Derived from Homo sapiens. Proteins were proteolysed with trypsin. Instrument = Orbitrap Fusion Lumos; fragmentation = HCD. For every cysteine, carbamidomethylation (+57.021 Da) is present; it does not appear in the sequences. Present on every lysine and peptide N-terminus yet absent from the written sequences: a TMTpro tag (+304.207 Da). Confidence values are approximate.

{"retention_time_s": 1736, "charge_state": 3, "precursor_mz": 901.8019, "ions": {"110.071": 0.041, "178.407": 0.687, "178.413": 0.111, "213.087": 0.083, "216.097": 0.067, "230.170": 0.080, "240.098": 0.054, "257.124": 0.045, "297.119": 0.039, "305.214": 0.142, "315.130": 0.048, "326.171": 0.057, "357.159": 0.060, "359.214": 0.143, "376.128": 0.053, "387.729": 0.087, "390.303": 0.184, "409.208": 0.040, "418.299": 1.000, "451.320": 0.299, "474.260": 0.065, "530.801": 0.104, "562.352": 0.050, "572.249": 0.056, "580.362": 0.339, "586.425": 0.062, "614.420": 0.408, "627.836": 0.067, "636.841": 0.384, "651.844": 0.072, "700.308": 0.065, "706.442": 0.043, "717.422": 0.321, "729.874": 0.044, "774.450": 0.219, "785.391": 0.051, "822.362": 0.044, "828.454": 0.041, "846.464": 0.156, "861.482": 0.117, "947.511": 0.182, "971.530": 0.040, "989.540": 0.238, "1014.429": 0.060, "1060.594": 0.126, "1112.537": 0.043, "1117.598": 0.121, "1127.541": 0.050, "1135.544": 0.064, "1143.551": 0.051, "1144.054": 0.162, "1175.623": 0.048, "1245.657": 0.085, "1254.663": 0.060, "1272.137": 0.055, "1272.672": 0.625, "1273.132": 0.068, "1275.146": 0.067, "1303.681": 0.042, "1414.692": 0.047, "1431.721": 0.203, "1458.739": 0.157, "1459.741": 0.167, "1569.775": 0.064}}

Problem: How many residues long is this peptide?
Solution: Residue count: 18.

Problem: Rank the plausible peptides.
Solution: LPVCSQQQGEPDLTEHEK
Est. probability: 99%

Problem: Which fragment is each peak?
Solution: 451.320 is y1; 580.362 is y2; 717.422 is y3; 359.214 is y3++; 846.464 is y4; 947.511 is y5; 474.260 is y5++; 1060.594 is y6; 530.801 is y6++; 1175.623 is y7; 1272.672 is y8; 636.841 is y8++; 1458.739 is y10; 729.874 is y10++; 1143.551 is y17++; 418.299 is b1; 614.420 is b3; 774.450 is b4; 861.482 is b5; 989.540 is b6; 1117.598 is b7; 1245.657 is b8; 1431.721 is b10; 562.352 is y2-H2O; 828.454 is y4-H2O; 1254.663 is y8-H2O; 627.836 is y8-H2O++; 1569.775 is y11-NH3; 785.391 is y11-NH3++; 971.530 is b6-H2O; 1414.692 is b10-NH3; 390.303 is a1; 586.425 is a3; 213.087 is internal-PD; 216.097 is internal-SQ; 257.124 is internal-QQ; 297.119 is internal-QGE-H2O; 315.130 is internal-QGE; 326.171 is internal-PDL; 357.159 is internal-PVC; 376.128 is internal-CSQ; 572.249 is internal-PVCSQ; 700.308 is internal-PVCSQQ; 110.071 is Imm-H; 305.214 is tag ion; 1459.741 is y10 iso1

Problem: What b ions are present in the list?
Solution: b1, b3, b4, b5, b6, b7, b8 and b10.

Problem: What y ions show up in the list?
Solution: y1, y2, y3, y4, y5, y6, y7, y8, y10 and y17.

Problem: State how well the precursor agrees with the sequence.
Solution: Calc. m/z 901.8016, error +0.3 ppm.

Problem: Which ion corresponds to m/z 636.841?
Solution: For m/z 636.841, the assignment is y8++: the last 8 residues (PDLTEHEK), charge 2+.